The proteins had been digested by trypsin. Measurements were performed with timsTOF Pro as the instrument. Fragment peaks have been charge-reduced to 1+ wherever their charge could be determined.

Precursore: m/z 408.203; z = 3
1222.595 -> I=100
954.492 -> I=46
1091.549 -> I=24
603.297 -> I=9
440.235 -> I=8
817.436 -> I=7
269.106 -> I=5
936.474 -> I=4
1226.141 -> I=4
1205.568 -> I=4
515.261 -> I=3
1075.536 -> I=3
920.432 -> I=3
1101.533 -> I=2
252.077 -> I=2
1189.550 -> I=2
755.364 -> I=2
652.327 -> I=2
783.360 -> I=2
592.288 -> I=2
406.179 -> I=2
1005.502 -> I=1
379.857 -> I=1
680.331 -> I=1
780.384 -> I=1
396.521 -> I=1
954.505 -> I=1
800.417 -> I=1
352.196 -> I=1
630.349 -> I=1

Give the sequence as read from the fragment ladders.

Given a precursor m/z of 408.203 and a charge of 3+, the neutral mass equals 1221.587 Da.

y series, reading in from the C-terminus, initial value water plus a proton (19.018):
y 440.235: +421.217 = residues left unassigned
y 603.297: +163.062 = Y
y 817.436: +214.139 = maybe L/I + T; order not shown
y 954.492: +137.056 = H
y 1091.549: +137.057 = H
The whole peptide (MH+) lies 131.05 above the last y ion, matching M

b series (read from the N-terminus; start 1.007, a proton):
b2 269.106: +268.099 = maybe H + M; order not shown
b 783.360: +514.254 = residues left unassigned
b 920.432: +137.072 = H
Delta mass, final b ion to full peptide (MH+ minus water): 284.15 = maybe Q + R; order not shown

Sequence with mass gaps: MHH<214.139>YH<284.15>.

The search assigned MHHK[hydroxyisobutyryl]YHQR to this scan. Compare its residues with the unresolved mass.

- K[hydroxyisobutyryl]: calculated 214.132, observed 214.139
- QR: calculated 284.160, observed 284.15
Calculated mass 1221.583 Da; observed 1221.587 Da.

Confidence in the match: 90%
Ion assignments: {"b2": 269.106, "internal-HK[hydroxyisobutyryl]": 352.196, "y3": 440.235, "internal-HK[hydroxyisobutyryl]Y": 515.261, "y4": 603.297, "a5": 755.364, "b5": 783.360, "y5-NH3": 800.417, "y5": 817.436, "b6": 920.432, "y6": 954.492, "y7": 1091.549, "parent": 1222.595}